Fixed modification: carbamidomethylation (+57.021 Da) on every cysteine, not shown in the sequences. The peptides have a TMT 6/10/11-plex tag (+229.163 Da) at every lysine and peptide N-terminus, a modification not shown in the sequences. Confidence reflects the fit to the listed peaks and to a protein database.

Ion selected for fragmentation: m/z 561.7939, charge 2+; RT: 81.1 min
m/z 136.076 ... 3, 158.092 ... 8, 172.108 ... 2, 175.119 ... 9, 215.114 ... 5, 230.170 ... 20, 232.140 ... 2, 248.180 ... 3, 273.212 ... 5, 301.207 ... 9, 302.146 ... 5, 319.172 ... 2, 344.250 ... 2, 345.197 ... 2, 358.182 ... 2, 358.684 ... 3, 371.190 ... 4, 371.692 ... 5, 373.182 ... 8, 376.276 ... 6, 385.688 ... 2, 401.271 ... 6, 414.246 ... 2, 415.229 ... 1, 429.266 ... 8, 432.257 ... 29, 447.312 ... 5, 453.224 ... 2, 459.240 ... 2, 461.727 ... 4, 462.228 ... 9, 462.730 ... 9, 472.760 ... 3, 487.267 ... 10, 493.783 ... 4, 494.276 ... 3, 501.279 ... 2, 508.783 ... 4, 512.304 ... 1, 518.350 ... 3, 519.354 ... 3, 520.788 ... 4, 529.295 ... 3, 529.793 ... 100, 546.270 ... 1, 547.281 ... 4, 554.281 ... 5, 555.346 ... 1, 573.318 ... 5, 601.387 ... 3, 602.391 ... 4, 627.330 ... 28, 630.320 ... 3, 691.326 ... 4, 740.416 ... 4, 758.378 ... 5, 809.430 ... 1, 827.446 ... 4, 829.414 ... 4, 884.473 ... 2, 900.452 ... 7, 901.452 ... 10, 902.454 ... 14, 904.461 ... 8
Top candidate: AQM(ox)DLSGR (0.99)
PTMs: oxidation on M3; Precursor mass error: +2.7 ppm; Intensity explained: 61%; Bonds covered: 7 of 7; Taxon: Homo sapiens; Precursor neutral mass: 1121.573 Da; Order taken from the database: none
Fragment ions: 158.092 -> y1-NH3, 175.119 -> y1, 215.114 -> y2-NH3, 230.170 -> intact tag, 232.140 -> y2, 273.212 -> a1, 301.207 -> b1, 302.146 -> y3-NH3, 319.172 -> y3, 401.271 -> a2, 414.246 -> y4-H2O, 415.229 -> y4-NH3, 429.266 -> b2, 432.257 -> y4, 512.304 -> b3-CH4SO, 529.793 -> precursor-CH4SO++, 547.281 -> y5, 627.330 -> b4-CH4SO, 630.320 -> y6-CH4SO, 691.326 -> b4, 740.416 -> b5-CH4SO, 758.378 -> y7-CH4SO, 827.446 -> b6-CH4SO, 884.473 -> b7-CH4SO

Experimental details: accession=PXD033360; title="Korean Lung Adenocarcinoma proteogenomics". The sample comes from Homo sapiens. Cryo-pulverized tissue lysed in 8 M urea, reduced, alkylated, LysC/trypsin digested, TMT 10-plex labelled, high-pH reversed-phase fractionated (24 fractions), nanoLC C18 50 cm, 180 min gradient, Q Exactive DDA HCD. Sample conditions: material: lung tissue; clinical group: never-smoker lung adenocarcinoma without EGFR or ALK alteration; extract: tryptic peptides, high-pH reversed-phase fraction, global proteome; fraction: 11. Peptides were generated by digestion with trypsin. These are HCD spectra acquired on Q Exactive.